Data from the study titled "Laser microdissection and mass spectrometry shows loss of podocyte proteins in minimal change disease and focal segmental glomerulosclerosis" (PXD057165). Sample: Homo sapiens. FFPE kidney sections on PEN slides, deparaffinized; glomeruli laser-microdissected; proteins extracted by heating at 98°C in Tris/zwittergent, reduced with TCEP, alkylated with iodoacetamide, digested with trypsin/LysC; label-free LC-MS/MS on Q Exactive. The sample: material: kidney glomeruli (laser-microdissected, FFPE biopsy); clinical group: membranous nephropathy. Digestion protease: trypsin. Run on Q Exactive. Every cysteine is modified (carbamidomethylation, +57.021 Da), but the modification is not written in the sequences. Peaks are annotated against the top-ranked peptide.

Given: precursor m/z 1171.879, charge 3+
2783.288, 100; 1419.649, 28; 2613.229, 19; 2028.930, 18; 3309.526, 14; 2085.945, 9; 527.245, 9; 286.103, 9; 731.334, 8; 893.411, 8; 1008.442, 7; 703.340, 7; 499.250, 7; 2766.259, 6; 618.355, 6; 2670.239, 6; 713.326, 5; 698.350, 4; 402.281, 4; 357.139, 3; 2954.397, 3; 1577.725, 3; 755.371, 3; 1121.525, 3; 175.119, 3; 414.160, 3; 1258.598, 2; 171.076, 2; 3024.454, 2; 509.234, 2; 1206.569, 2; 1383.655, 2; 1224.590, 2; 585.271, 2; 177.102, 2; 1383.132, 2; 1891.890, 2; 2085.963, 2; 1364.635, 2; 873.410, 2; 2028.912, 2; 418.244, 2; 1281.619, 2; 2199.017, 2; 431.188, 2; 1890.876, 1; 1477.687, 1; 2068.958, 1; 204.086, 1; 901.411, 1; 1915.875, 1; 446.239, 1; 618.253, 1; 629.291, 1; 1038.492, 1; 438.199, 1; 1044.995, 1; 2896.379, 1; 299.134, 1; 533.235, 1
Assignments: 2783.288 is y27; 1419.649 is y12; 2613.229 is y25; 2028.930 is y19; 3309.526 is y33; 2085.945 is y20; 527.245 is int. P[Oxidation]GQID; 286.103 is int. P[Oxidation]GD; 731.334 is b8; 893.411 is y7; 1008.442 is y8; 703.340 is a8; 2766.259 is y27-NH3; 618.355 is y5; 2670.239 is y26; 713.326 is b8-H2O; 402.281 is y3; 357.139 is int. P[Oxidation]GDA; 1577.725 is y14; 1121.525 is y9; 175.119 is y1; 414.160 is int. P[Oxidation]GDAG; 1258.598 is y24++; 171.076 is int. P[Oxidation]G; 3024.454 is y30; 509.234 is int. P[Oxidation]P[Oxidation]GPAG; 177.102 is a2; 1383.132 is y27-H2O++; 873.410 is y16++; 2199.017 is y21; 901.411 is b10; 1915.875 is y18; 618.253 is b7; 438.199 is int. P[Oxidation]GPP[Oxidation]G; 2896.379 is y28; 299.134 is int. P[Oxidation]GQ
Assignment: GFP[Oxidation]GDAGLP[Oxidation]GPP[Oxidation]GFLGP[Oxidation]P[Oxidation]GPAGTP[Oxidation]GQIDCDTDVKR [more likely than not, 65%]; another sequence or form [less likely, 35%]